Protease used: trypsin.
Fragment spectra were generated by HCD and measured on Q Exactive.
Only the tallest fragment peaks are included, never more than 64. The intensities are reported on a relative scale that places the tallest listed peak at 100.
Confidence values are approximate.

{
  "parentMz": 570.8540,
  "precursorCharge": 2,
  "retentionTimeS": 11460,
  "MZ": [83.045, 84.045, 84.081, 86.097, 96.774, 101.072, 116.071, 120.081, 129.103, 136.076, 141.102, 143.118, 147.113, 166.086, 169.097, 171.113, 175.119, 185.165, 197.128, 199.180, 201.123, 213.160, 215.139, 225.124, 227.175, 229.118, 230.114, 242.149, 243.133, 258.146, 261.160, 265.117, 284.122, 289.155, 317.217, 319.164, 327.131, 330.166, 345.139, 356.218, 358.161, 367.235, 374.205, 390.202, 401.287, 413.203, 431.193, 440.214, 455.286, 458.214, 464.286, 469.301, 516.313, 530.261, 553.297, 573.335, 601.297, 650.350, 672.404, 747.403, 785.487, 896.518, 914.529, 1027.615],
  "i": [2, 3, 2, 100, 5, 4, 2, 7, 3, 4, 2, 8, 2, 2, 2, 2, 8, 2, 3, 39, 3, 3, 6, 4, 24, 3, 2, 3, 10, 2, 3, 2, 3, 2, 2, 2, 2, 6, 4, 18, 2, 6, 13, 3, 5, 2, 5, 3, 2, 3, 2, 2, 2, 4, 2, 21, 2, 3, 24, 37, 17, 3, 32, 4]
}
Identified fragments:
- y1, 175.12
- y3, 401.29
- y4, 516.31
- y5, 573.34
- y6, 672.40
- y7, 785.49
- y8, 914.53
- y9, 1027.62
- b2, 227.18
- b3, 356.22
- b4, 469.30
- y8-H2O, 896.52
- a2, 199.18
- int. IV-CO, 185.17
- int. DI-CO, 201.12
- int. IV, 213.16
- int. LE-CO, 215.14
- int. LE-H2O, 225.12
- int. DI, 229.12
- int. LE, 243.13
- int. LEIV, 455.29
- imm E-H2O, 84.05
- imm L/I, 86.10
Peptide matches:
1. ILEIVGDILR 99%
Monoisotopic mass: 1139.6914 Da
Error: +1.8 ppm
Share of listed intensity explained: 66%
Cleavages seen: 8 of 9